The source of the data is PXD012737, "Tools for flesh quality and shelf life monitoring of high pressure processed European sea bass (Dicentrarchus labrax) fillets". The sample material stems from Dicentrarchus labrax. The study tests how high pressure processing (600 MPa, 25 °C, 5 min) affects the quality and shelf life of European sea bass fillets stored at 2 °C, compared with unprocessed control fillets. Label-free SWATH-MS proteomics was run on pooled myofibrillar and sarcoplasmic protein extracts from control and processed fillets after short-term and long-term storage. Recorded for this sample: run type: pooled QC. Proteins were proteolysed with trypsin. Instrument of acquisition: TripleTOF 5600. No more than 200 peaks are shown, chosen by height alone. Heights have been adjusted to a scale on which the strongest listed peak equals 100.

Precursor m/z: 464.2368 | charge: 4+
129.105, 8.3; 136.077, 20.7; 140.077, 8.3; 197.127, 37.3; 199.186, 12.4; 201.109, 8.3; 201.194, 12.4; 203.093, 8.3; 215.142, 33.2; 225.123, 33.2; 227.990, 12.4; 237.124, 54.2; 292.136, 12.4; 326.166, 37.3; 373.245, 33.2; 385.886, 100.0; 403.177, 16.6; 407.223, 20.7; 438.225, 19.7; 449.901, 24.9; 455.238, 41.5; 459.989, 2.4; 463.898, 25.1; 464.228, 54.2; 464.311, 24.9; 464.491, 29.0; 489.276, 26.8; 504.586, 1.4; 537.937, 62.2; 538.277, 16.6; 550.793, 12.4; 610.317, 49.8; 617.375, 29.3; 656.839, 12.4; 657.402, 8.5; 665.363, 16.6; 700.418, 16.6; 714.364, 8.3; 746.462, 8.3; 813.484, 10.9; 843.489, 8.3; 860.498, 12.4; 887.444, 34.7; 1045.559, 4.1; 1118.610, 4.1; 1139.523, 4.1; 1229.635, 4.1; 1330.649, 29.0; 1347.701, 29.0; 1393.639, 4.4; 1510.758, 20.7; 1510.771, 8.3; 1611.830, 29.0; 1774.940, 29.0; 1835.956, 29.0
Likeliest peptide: ELTYQTEEDKKNVTR (confident)
Explained intensity: 40%
Bonds covered: 8 of 14
Neutral mass: 1852.918 Da
Fragment assignments: 136.08 imm. Y, 215.14 a2, 225.12 b2-H2O, 326.17 b3-H2O, 373.25 y6++, 449.90 y11+++, 459.99 p-NH3++++, 489.28 y4, 537.94 y13+++, 550.79 y9-H2O++, 610.32 y10++, 617.38 y5, 860.50 y7, 1330.65 y11-NH3, 1347.70 y11, 1510.76 y12, 1611.83 y13